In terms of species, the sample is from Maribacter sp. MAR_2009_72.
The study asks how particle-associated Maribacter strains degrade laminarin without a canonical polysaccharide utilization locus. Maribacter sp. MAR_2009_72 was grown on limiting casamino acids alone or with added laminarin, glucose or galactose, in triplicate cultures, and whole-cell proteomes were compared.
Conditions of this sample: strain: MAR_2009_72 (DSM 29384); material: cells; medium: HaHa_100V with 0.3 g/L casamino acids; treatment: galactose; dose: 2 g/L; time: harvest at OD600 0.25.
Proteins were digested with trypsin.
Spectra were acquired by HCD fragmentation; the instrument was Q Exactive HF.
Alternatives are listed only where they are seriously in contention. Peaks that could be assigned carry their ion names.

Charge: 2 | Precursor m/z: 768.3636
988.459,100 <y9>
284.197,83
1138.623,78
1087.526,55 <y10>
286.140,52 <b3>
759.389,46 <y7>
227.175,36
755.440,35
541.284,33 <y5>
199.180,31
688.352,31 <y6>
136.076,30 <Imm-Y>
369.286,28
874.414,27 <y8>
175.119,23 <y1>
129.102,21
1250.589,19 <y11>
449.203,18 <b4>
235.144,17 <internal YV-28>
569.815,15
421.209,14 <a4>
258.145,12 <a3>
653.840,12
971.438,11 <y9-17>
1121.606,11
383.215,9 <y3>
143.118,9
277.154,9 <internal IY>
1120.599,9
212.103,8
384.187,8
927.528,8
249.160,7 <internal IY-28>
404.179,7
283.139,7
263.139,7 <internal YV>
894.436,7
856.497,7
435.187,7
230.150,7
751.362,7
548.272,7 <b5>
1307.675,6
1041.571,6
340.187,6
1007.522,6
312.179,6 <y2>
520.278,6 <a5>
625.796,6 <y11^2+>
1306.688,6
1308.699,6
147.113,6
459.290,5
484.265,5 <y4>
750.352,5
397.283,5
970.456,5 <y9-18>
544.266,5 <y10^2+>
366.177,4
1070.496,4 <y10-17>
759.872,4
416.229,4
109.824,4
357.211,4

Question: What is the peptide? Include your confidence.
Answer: GDIYVNDAFGTAHR - confident

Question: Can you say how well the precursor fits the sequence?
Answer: m/z (calc) = 768.3655; error = -2.5 ppm.